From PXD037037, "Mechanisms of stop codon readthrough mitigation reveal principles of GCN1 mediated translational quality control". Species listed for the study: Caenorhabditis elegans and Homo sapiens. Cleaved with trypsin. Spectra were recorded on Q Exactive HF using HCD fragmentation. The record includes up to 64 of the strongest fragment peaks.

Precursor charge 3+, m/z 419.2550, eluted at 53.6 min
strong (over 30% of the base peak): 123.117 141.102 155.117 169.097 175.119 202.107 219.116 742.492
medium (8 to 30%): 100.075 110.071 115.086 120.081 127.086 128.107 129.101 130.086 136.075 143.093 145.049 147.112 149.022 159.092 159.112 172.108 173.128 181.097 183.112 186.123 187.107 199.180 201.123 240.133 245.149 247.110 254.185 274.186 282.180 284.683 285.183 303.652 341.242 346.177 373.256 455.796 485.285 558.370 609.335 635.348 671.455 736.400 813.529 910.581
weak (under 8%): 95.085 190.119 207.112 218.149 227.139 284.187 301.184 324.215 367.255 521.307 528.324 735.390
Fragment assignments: 175.119 [y(1)] | 183.112 [b(2)-CH4SO] | 219.116 [a(2)] | 240.133 [int(PAA)] | 247.110 [b(2)] | 274.186 [y(2)] | 282.180 [b(3)-CH4SO] | 346.177 [b(3)] | 373.256 [y(3)] | 455.796 [y(8)^2+] | 521.307 [b(6)-CH4SO] | 558.370 [y(4)] | 671.455 [y(5)] | 742.492 [y(6)] | 813.529 [y(7)] | 910.581 [y(8)]
Suggested sequence: M(ox)VVPAALK(cam)VVR (fairly confident, 90%)
Chemical formula: C56H102N16O14S; Bond coverage: 9 of 10; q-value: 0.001